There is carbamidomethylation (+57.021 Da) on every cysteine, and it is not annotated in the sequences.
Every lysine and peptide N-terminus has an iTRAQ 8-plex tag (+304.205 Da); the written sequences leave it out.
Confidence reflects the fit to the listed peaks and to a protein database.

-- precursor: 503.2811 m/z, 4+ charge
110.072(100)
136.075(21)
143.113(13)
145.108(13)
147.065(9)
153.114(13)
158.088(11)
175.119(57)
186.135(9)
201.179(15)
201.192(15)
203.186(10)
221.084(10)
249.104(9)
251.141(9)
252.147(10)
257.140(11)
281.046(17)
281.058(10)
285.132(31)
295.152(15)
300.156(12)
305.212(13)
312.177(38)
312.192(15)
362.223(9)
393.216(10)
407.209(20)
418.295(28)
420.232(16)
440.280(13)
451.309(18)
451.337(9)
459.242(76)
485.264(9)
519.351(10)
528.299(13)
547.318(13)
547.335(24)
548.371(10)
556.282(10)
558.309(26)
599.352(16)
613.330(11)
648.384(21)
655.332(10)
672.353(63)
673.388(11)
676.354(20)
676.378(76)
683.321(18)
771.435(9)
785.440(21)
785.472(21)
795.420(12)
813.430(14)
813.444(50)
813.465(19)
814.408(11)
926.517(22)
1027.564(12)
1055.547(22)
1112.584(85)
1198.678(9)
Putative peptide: LEEHLEGIINVFHR
Probability correct: 0.99
Not ruled out: none
Mass error: -2.4 ppm | Share of listed intensity explained: 63% | Bond coverage: 13 of 13 | Source protein: EF-hand domain-containing protein (S100A12, A0ABI7X1Z7) | Location: 13-26 | Protein's organism: Felis catus | Precursor neutral mass: 2009.095 Da | Order not fixed by the main ion series: none
Fragment ions: 110.072 -> immonium H, 175.119 -> y1, 257.140 -> int FH-CO, 285.132 -> int FH, 295.152 -> y2-NH3, 300.156 -> int LEG, 305.212 -> tag ion, 312.177 -> y2, 393.216 -> y6²⁺, 418.295 -> b1, 459.242 -> y3, 519.351 -> a2, 547.335 -> b2, 558.309 -> y4, 613.330 -> b8²⁺, 648.384 -> a3, 655.332 -> y5-NH3, 672.353 -> y5, 676.378 -> b3, 785.440 -> y6, 795.420 -> b4-H2O, 813.444 -> b4, 926.517 -> b5, 1027.564 -> a6, 1055.547 -> b6, 1112.584 -> b7

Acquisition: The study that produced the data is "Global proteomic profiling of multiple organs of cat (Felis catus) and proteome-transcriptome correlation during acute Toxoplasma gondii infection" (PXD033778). The sample originates from Felis catus. Conditions of this sample: time: 7 days post-infection. Digestion protease: trypsin. Data acquired on TripleTOF 5600.